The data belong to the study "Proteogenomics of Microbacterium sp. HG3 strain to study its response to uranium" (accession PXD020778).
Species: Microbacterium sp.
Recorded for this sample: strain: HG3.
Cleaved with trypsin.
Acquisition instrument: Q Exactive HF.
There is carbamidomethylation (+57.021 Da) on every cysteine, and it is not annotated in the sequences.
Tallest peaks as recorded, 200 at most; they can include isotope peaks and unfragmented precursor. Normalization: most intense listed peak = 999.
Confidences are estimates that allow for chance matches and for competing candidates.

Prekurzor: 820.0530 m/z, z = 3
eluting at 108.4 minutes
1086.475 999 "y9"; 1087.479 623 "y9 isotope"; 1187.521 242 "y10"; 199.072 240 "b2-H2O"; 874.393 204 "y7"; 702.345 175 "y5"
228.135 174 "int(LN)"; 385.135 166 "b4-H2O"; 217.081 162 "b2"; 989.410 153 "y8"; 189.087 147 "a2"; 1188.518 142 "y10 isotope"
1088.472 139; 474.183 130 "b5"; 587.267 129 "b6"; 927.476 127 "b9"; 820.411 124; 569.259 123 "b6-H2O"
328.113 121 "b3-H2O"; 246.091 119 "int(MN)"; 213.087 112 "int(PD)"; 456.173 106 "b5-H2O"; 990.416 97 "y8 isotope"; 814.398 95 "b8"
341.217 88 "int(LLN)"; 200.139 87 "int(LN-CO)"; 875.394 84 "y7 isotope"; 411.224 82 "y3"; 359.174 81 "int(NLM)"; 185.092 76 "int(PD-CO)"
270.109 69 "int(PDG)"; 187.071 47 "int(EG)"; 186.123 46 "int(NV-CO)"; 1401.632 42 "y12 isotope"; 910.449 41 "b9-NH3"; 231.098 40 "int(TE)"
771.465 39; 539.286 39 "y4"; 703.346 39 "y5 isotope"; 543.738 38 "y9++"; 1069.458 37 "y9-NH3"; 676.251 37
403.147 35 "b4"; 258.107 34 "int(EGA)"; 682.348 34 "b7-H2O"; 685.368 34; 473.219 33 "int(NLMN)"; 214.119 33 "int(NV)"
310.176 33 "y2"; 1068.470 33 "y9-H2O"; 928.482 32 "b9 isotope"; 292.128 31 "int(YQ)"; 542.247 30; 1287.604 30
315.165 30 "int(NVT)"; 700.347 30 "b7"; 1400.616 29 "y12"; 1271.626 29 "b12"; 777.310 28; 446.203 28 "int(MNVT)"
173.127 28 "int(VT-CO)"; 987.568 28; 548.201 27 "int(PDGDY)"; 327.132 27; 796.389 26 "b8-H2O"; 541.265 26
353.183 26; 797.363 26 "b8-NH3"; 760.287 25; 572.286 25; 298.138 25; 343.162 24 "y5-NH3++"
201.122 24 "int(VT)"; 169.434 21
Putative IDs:
  DTEGALLNLMNVTPDGDYQTYK, very strong, 99%
Modified residues: none | Molecular formula: C106H164N26O39S | Calculated monoisotopic mass: 2457.1370 Da | Error: +0.1 ppm | Neutral mass: 2457.137 Da